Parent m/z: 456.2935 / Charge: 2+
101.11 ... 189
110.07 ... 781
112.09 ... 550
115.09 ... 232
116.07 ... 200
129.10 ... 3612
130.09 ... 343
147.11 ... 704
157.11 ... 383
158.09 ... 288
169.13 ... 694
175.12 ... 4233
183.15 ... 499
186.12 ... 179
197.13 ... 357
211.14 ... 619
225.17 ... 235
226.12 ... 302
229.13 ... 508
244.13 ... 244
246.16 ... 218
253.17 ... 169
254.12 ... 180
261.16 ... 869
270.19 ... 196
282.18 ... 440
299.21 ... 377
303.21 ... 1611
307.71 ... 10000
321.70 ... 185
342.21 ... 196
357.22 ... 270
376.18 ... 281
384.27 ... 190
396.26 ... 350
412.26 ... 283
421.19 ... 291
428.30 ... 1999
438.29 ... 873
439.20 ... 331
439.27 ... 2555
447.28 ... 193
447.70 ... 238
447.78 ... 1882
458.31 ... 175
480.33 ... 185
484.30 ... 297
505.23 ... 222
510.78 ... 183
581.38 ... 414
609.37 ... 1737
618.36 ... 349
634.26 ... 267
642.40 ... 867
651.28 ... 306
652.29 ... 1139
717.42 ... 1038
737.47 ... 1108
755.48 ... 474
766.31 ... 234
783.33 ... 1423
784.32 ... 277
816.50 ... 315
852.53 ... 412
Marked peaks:
mz,ion
175.12,y1 +R
303.21,y2 +K
642.40,y5 +PLE
321.70,y5 2+
755.48,y6 +L
270.19,b2 +RL
480.33,b4 +PL
609.37,b5 +E
737.47,b6 +K
157.11,y1-H2O
158.09,y1-NH3
253.17,b2-NH3
581.38,a5
447.28,precursor-H2O 2+
447.78,precursor-NH3 2+
101.11,immonium K
112.09,immonium R-NH3
Possible peptides:
* RLPLEKR (95%)
Elemental formula: C40H74N14O10; Calculated mass: 910.5712 Da; Precursor mass error: +1.3 ppm; Share of listed intensity explained: 29%; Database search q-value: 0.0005; From protein: Peptidase M23 (Amuc_0391, B2UNB8); Species: Akkermansia muciniphila; Precursor neutral mass: 910.572 Da; Order taken from the database: P3-L4
Apparently also in the isolation window: KMFEDNK/2 at m/z 456.22, with y1 147.11, y2 261.16, y3 376.18, y4 505.23, b5 651.28, y5 652.29

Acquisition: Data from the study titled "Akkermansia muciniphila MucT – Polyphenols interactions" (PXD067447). In terms of species, the sample is from Akkermansia muciniphila ATCC BAA-835. Sample conditions: strain: MucT (ATCC BAA-835); material: cells; medium: basal medium; treatment: vehicle control; time: 12 h. Protease for the digest: trypsin. Instrument = Orbitrap Exploris 480; fragmentation = HCD.